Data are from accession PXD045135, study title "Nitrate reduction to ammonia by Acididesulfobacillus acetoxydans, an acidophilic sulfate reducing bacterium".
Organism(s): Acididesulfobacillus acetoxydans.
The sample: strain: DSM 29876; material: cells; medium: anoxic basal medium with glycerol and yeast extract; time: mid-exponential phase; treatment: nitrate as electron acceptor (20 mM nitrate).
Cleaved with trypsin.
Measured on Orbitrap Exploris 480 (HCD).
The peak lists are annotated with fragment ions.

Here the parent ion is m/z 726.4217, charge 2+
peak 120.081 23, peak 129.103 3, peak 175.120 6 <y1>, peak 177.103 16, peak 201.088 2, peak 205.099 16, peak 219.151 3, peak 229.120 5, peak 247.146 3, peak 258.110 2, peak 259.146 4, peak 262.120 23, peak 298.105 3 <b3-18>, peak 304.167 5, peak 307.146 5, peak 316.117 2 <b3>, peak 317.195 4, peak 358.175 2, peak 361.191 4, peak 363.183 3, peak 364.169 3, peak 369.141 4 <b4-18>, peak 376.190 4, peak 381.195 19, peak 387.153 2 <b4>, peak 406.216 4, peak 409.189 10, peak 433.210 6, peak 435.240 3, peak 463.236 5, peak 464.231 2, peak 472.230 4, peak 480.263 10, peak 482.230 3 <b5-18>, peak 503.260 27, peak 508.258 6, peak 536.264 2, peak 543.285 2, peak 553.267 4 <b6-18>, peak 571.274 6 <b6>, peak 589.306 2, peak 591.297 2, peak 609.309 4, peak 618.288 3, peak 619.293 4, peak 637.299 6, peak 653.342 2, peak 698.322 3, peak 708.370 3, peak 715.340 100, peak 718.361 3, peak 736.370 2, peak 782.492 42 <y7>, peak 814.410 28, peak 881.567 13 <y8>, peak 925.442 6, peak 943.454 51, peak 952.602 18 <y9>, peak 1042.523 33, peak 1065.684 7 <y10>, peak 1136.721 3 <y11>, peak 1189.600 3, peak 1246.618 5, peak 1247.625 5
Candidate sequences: {"EGEALAVPVIQAVR": 0.90}
PTMs: none
Chemical formula: C64H110N18O20
Theoretical neutral mass: 1450.8144 Da
Error: +10.0 ppm
Protein match: 4Fe-4S binding domain protein (DEACI_1026, A0A8S0VW55)
Measured neutral mass: 1450.829 Da
Order not fixed by the main ion series: E1-E3, P8-V13
Looks chimeric with: GFGFVEVPDGEAAR, charge 2, m/z 725.86; its peaks: b2 205.10, b3 262.12, y3 317.20, b4 409.19, y5 503.26, b5 508.26, y6 618.29, b6 637.30, y7 715.34, b7 736.37, y8 814.41, y9 943.45, y10 1042.52, y12 1246.62